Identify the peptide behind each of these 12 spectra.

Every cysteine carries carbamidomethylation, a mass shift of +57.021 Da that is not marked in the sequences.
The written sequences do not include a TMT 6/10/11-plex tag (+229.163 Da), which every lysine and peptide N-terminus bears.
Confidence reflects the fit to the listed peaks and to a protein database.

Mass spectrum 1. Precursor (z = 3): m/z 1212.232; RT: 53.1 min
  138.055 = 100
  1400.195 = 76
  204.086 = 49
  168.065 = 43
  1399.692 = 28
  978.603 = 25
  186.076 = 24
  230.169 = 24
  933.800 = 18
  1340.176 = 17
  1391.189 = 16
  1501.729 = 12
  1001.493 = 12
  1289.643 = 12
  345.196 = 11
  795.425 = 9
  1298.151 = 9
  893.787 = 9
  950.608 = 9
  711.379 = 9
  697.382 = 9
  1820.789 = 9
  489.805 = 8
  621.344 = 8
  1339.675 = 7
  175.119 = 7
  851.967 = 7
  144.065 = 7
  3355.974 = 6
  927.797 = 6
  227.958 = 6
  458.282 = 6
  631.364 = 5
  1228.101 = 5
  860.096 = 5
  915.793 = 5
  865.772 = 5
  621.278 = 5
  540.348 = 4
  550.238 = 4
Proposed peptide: DIYKPGECPALSANASGCAR, glycosylated (about 1038 Da of glycan, composition uncertain), taking the precursor as the M+1 isotope peak
Assignment confidence: high, 90%
Fragment assignments: ox HexNAc fragment 138.055 | ox HexNAc fragment 144.065 | ox HexNAc-2H2O 168.065 | y1 175.119 | ox HexNAc-H2O 186.076 | ox HexNAc 204.086 | intact tag 230.169 | b1 345.196 | b2 458.282 | b4 2+ 489.805 | y5 550.238 | y6 621.278 | b3 621.344 | b7 2+ 631.364 | b8 2+ 711.379 | b10 2+ 795.425 | b11 2+ 851.967 | Y0 3+ 865.772 | a4 950.608 | b4 978.603 | Y0 2+ 1298.151 | Y1 2+ 1399.692 | Y1 2+ iso1 1400.195

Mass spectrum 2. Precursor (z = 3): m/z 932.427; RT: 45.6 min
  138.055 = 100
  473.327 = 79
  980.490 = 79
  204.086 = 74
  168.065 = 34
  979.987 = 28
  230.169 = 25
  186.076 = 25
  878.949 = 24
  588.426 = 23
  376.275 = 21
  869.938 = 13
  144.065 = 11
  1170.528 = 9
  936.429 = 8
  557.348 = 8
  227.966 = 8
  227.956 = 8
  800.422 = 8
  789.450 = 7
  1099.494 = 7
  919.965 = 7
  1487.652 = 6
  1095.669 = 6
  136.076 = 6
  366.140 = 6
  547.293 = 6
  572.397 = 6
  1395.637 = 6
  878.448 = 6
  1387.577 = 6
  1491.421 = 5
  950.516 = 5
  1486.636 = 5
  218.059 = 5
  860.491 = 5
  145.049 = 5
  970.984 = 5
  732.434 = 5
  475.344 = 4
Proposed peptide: NCTAGYAGCVPK carrying about 1038 Da of N-glycan of unsettled composition, taking the precursor as the M+1 isotope peak
Assignment confidence: high, 90%
Fragment assignments: imm. Y 136.076 | ox HexNAc fragment 138.055 | ox HexNAc fragment 144.065 | ox HexNAc-2H2O 168.065 | ox HexNAc-H2O 186.076 | ox HexNAc 204.086 | int GC 218.059 | intact tag 230.169 | ox HexHexNAc 366.140 | y1 376.275 | y2 473.327 | y3 572.397 | y4 732.434 | y5 789.450 | y6 860.491 | Y0 2+ 878.448 | Y1 2+ 979.987 | y11-NH3 1395.637

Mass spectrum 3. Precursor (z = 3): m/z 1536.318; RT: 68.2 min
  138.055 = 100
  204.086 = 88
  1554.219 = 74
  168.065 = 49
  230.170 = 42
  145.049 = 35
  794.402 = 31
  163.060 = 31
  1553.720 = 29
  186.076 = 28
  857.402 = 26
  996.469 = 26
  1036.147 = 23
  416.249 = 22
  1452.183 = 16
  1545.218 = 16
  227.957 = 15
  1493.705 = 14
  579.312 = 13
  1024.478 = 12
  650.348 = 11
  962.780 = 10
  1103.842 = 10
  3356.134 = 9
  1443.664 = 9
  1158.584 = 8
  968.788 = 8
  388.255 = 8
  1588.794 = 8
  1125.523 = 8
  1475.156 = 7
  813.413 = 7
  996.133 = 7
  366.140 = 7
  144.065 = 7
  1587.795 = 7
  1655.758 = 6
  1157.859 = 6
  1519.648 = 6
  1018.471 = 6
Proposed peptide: WYYDN(HexNAc2Hex8)ETDICRPFTYGGCK isolated at M+1
Assignment confidence: high, 90%
Fragment assignments: ox HexNAc fragment 138.055 | ox HexNAc fragment 144.065 | ox HexNAc-2H2O 168.065 | ox HexNAc-H2O 186.076 | ox HexNAc 204.086 | intact tag 230.170 | ox HexHexNAc 366.140 | a1 388.255 | b1 416.249 | b2 579.312 | y4 650.348 | y11 2+ 794.402 | y5 813.413 | b4 857.402 | Y1 3+ 1036.147 | Y2 3+ 1103.842 | Y3 3+ 1157.859 | y8 1158.584 | Y0 2+ 1452.183 | Y1 2+ 1553.720 | Y1 2+ iso1 1554.219 | y11 1587.795 | y11 iso1 1588.794

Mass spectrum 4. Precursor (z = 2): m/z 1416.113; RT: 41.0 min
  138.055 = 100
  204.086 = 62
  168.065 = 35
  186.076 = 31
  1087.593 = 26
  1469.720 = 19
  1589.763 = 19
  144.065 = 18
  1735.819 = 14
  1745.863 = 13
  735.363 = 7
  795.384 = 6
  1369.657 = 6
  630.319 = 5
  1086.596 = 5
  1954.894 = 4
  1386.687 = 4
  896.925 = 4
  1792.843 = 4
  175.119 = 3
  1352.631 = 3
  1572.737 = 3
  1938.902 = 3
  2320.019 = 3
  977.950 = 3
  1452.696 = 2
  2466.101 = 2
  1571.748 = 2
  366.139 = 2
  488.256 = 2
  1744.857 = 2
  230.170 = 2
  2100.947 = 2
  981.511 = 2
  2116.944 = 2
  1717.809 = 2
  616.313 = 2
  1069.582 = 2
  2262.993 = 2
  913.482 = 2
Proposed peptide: EEQFN(HexNAc4Hex3Fuc1)STFR
Assignment confidence: high, 90%
Fragment assignments: ox HexNAc fragment 138.055 | ox HexNAc fragment 144.065 | ox HexNAc-2H2O 168.065 | y1 175.119 | ox HexNAc-H2O 186.076 | ox HexNAc 204.086 | intact tag 230.170 | ox HexHexNAc 366.139 | b2 488.256 | b3 616.313 | Y1 2+ 795.384 | Y2 2+ 896.925 | Y3 2+ 977.950 | Y0 1386.687 | Y1 1589.763 | Y1+Fuc 1735.819 | Y2 1792.843 | Y2+Fuc 1938.902 | Y3 1954.894 | Y4 2116.944

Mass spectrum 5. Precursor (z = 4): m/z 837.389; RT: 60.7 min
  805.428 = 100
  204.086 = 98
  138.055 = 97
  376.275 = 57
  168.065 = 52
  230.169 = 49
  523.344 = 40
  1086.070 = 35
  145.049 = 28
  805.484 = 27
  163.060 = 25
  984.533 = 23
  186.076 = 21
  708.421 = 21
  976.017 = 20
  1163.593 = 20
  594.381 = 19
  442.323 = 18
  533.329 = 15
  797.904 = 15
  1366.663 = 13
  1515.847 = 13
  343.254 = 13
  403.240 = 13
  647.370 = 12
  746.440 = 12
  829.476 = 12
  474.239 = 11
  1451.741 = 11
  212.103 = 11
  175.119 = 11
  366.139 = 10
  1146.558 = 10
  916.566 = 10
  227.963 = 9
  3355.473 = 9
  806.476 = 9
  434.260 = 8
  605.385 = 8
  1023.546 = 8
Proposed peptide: GFVN(HexNAc2Hex6)VTSNDPNAFK
Assignment confidence: high, 90%
Fragment assignments: ox HexNAc fragment 138.055 | ox HexNAc-2H2O 168.065 | ox HexNAc-H2O 186.076 | ox HexNAc 204.086 | int PN 212.103 | intact tag 230.169 | ox HexHexNAc 366.139 | y1 376.275 | y5 2+ 403.240 | b2 434.260 | y2 523.344 | b3 533.329 | y3 594.381 | b4 647.370 | y4 708.421 | b5 746.440 | y5 805.484 | b6-H2O 829.476 | Y0 2+ 984.533 | Y1 2+ 1086.070 | b9-NH3 1146.558 | b9 1163.593

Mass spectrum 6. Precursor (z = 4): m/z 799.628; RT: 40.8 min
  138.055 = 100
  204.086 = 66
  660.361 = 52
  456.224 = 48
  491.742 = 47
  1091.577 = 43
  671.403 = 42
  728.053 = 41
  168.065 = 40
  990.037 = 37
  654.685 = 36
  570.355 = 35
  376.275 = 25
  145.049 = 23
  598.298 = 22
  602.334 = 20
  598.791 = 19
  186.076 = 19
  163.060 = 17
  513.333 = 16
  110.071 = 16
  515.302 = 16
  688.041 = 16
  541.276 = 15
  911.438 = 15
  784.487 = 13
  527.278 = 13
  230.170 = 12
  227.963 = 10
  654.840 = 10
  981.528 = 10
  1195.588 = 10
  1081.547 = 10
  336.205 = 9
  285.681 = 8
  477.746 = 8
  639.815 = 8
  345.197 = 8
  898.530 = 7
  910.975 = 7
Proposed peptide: DAVSHGDAVN(HexNAc2Hex5)ITGHK
Assignment confidence: high, 90%
Fragment assignments: imm. H 110.071 | ox HexNAc fragment 138.055 | ox HexNAc-2H2O 168.065 | ox HexNAc-H2O 186.076 | ox HexNAc 204.086 | intact tag 230.170 | y3 2+ 285.681 | y4 2+ 336.205 | b1 345.197 | y1 376.275 | b7 2+ 456.224 | b8 2+ 491.742 | y2 513.333 | b3 515.302 | b9 2+ 541.276 | y3 570.355 | b10 2+ 598.298 | b4 602.334 | b11 2+ 654.840 | Y0 3+ 660.361 | y4 671.403 | Y1 3+ 728.053 | y5 784.487 | y6 898.530 | b7 911.438 | Y0 2+ 990.037 | b9 1081.547 | Y1 2+ 1091.577 | b10 1195.588

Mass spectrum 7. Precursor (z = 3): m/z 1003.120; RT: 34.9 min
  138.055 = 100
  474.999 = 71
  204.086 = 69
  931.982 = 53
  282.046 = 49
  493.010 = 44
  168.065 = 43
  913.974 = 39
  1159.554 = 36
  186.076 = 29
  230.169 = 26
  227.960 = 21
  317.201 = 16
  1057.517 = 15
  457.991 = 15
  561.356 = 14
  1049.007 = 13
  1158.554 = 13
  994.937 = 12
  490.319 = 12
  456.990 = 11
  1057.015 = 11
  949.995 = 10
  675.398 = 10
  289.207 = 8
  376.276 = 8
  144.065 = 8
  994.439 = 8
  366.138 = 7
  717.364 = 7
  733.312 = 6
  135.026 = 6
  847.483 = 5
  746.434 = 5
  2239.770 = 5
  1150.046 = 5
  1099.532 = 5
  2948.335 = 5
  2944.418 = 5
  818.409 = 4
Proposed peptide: SPSSETCSN(HexNAc2Hex3)STANANK isolated at M+2
Assignment confidence: high, 90%
Fragment assignments: ox HexNAc fragment 138.055 | ox HexNAc fragment 144.065 | ox HexNAc-2H2O 168.065 | ox HexNAc-H2O 186.076 | ox HexNAc 204.086 | intact tag 230.169 | a1 289.207 | b1 317.201 | ox HexHexNAc 366.138 | y1 376.276 | y2 490.319 | y3 561.356 | y4 675.398 | b5 717.364 | y5 746.434 | b6 818.409 | y6 847.483 | Y0 2+ 1057.015 | Y0 2+ iso1 1057.517 | Y1 2+ 1158.554

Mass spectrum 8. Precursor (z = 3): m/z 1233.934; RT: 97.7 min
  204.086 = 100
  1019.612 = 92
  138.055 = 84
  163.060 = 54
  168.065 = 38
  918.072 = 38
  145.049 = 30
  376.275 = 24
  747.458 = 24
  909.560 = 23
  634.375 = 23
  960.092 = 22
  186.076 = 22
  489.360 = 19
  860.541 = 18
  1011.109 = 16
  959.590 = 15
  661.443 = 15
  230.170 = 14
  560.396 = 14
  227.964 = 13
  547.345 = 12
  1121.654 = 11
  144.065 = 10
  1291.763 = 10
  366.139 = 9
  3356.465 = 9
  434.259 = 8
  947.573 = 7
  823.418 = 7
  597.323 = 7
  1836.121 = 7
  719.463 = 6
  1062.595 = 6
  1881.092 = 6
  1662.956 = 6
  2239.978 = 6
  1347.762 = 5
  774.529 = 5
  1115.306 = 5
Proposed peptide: GFLSILSN(HexNAc2Hex9)LTAIK
Assignment confidence: high, 90%
Fragment assignments: ox HexNAc fragment 138.055 | ox HexNAc fragment 144.065 | ox HexNAc-2H2O 168.065 | ox HexNAc-H2O 186.076 | ox HexNAc 204.086 | intact tag 230.170 | ox HexHexNAc 366.139 | y1 376.275 | b2 434.259 | y2 489.360 | b3 547.345 | y3 560.396 | b4 634.375 | y4 661.443 | a5 719.463 | b5 747.458 | y5 774.529 | b6 860.541 | Y0 2+ 918.072 | b7 947.573 | Y1 2+ 1019.612

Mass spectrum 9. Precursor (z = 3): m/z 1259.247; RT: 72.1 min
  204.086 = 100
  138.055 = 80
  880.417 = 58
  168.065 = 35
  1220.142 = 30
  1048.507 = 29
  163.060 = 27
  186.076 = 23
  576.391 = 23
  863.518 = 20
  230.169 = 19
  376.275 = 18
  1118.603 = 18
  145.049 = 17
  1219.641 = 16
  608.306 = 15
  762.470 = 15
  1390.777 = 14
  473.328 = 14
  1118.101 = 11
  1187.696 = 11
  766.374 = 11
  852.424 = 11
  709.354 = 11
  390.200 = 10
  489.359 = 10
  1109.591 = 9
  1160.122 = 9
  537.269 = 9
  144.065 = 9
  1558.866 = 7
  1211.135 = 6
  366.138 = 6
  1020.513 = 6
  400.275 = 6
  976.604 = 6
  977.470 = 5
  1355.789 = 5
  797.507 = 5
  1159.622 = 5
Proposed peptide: CFATGNPAPN(HexNAc2Hex7)ITWSLK
Assignment confidence: high, 90%
Fragment assignments: ox HexNAc fragment 138.055 | ox HexNAc fragment 144.065 | ox HexNAc-2H2O 168.065 | ox HexNAc-H2O 186.076 | ox HexNAc 204.086 | intact tag 230.169 | ox HexHexNAc 366.138 | y1 376.275 | b1 390.200 | y2 489.359 | b2 537.269 | y3 576.391 | b3 608.306 | b4 709.354 | y4 762.470 | b5 766.374 | a6 852.424 | y5 863.518 | b6 880.417 | y6 976.604 | b7 977.470 | a8 1020.513 | b8 1048.507 | Y0 2+ 1118.101 | Y0 2+ iso1 1118.603 | y8 1187.696 | Y1 2+ 1219.641 | Y1 2+ iso1 1220.142 | y10 1355.789

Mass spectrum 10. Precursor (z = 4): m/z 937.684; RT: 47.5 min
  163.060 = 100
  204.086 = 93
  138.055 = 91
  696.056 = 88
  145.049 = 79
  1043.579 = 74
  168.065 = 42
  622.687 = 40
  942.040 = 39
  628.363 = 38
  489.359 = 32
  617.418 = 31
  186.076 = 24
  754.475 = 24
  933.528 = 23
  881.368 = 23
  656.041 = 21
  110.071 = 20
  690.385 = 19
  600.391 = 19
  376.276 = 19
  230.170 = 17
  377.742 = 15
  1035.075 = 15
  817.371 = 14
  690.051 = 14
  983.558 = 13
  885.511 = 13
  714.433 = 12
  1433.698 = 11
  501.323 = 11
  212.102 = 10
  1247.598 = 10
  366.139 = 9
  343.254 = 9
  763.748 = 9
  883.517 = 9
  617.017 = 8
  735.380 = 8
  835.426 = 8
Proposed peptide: ISAVNN(HexNAc2Hex9)ATEHQLK
Assignment confidence: high, 90%
Fragment assignments: imm. H 110.071 | ox HexNAc fragment 138.055 | ox HexNAc-2H2O 168.065 | ox HexNAc-H2O 186.076 | ox HexNAc 204.086 | intact tag 230.170 | b1 343.254 | ox HexHexNAc 366.139 | y1 376.276 | y4 2+ 377.742 | y2 489.359 | b3 501.323 | b4 600.391 | y3 617.418 | Y0 3+ 628.363 | Y1 3+ 696.056 | b5 714.433 | y4 754.475 | Y2 3+ 763.748 | y5 883.517 | Y0 2+ 942.040 | Y1 2+ 1043.579

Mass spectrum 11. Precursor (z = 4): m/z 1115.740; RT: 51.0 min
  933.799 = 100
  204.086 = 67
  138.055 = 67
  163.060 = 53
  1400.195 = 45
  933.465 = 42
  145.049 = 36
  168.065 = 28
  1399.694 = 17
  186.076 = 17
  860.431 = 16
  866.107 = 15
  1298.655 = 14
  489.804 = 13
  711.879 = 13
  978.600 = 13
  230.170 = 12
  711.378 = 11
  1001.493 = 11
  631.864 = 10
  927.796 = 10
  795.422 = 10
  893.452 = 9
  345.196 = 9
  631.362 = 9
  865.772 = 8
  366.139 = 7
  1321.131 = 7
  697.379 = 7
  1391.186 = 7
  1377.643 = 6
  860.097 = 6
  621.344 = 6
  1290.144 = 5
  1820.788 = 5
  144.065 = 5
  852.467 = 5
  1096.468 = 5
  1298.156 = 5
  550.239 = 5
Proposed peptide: DIYKPGECPALSAN(HexNAc2Hex9)ASGCAR
Assignment confidence: high, 90%
Fragment assignments: ox HexNAc fragment 138.055 | ox HexNAc fragment 144.065 | ox HexNAc-2H2O 168.065 | ox HexNAc-H2O 186.076 | ox HexNAc 204.086 | intact tag 230.170 | b1 345.196 | ox HexHexNAc 366.139 | b4 2+ 489.804 | y5 550.239 | b3 621.344 | b7 2+ 631.362 | b7 2+ iso1 631.864 | b8 2+ 711.378 | b8 2+ iso1 711.879 | b10 2+ 795.422 | Y0 3+ 865.772 | Y0 3+ iso1 866.107 | Y1 3+ 933.465 | Y1 3+ iso1 933.799 | b4 978.600 | Y0 2+ 1298.156 | Y0 2+ iso1 1298.655 | Y1 2+ 1399.694 | Y1 2+ iso1 1400.195

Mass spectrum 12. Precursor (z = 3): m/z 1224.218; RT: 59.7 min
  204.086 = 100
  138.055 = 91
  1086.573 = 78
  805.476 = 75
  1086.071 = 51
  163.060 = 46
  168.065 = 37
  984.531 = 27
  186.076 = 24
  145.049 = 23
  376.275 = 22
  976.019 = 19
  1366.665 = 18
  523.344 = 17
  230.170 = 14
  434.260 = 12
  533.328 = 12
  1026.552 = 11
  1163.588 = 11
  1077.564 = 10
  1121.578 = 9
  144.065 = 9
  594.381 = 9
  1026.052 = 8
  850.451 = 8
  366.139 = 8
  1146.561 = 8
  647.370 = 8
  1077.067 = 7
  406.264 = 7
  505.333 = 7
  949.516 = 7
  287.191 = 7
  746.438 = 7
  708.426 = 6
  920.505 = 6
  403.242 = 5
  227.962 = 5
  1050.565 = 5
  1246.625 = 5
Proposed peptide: GFVNVTSNDPNAFK plus an N-glycan near 1703 Da; its composition is open
Assignment confidence: high, 90%
Fragment assignments: ox HexNAc fragment 138.055 | ox HexNAc fragment 144.065 | ox HexNAc-2H2O 168.065 | ox HexNAc-H2O 186.076 | ox HexNAc 204.086 | intact tag 230.170 | b1 287.191 | ox HexHexNAc 366.139 | y1 376.275 | y5 2+ 403.242 | a2 406.264 | b2 434.260 | a3 505.333 | y2 523.344 | b3 533.328 | y3 594.381 | b4 647.370 | y4 708.426 | b5 746.438 | y5 805.476 | y6 920.505 | Y0 2+ 984.531 | Y1 2+ 1086.071 | Y1 2+ iso1 1086.573 | y8 1121.578 | b9-NH3 1146.561 | b9 1163.588

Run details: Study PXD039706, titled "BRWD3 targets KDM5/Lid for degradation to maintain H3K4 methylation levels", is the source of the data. The biological source of the sample is Drosophila melanogaster. Recorded for this sample: material: embryos; time: 18-24 h after egg laying; extract: anti-HA immunoprecipitation; mixed conditions: BRWD3-HA IP and Oregon-R control IP, 3 replicates each. Peptides were generated by digestion with trypsin. Data were collected with HCD fragmentation on Orbitrap Fusion.